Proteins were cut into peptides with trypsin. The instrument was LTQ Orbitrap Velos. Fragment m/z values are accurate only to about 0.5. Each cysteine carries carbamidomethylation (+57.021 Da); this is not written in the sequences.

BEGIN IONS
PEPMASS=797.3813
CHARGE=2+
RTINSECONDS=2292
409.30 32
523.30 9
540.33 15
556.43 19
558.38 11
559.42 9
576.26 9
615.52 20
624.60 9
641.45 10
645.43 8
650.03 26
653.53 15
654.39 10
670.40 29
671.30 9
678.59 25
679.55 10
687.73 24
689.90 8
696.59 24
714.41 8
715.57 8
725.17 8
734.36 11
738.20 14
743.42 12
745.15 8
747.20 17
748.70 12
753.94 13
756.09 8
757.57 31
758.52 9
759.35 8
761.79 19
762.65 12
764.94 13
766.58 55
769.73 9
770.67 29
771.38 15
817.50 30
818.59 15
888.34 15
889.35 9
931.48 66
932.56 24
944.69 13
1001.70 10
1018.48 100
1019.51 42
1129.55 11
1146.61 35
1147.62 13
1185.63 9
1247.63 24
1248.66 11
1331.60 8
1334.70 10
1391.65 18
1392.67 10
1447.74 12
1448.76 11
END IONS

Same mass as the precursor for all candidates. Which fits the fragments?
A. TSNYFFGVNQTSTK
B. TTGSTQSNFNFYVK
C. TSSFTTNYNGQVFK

B, TTGSTQSNFNFYVK.

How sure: 0.99
Peak annotations: y8 at 1018.48; y7 at 931.48; y8 13C at 1019.51; y9 at 1146.61; y3 at 409.30; y6 at 817.50; y5 at 670.40; y12^2+ at 696.59; y10 at 1247.63; y7 13C at 932.56; y4 at 556.43; y12 at 1391.65; y6 13C at 818.59; y9 13C at 1147.62; b13 at 1447.74; b13 13C at 1448.76; y10 13C at 1248.66; b6-18 at 558.38; y9-17 at 1129.55; y11 at 1334.70; y12 13C at 1392.67; b11 at 1185.63; b6 at 576.26; y5 13C at 671.30; y10^2+ at 624.60; b12-17 at 1331.60